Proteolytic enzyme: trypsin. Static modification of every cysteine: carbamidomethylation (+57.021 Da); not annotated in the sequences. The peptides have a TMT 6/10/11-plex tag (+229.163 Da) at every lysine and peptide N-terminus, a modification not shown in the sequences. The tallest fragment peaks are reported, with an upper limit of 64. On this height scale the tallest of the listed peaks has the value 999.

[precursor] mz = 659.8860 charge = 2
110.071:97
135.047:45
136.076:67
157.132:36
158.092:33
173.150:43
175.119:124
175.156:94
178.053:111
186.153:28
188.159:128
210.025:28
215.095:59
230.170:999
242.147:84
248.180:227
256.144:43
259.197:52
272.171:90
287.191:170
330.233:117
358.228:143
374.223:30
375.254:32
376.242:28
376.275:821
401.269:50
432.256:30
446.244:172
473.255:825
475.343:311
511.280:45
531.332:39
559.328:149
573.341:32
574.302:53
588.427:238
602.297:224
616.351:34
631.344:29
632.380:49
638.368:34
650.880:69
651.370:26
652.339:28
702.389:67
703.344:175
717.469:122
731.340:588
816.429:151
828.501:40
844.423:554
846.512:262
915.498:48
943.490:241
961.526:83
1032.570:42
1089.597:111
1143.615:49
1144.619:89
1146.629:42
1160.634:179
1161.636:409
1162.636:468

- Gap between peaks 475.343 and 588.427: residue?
  Difference 113.084, in line with leucine or isoleucine (L/I) (residue mass 113.084).

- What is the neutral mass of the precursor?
  1317.757 Da; that is (m/z − 1.00728) times 2.

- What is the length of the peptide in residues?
  8 amino acid residues.

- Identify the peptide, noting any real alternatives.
  GADEELVK
Probability: 99%

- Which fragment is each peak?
  y1 (376.275), y2 (475.343), y3 (588.427), y4 (717.469), y5 (846.512), y7 (1032.570), b1 (287.191), b2 (358.228), b3 (473.255), b4 (602.297), b5 (731.340), b6 (844.423), b7 (943.490), y5-H2O (828.501), a1 (259.197), a2 (330.233), a4 (574.302), a5 (703.344), a6 (816.429), a7 (915.498), prec-H2O++ (650.880), prec-NH3++ (651.370), cleaved tag (230.170)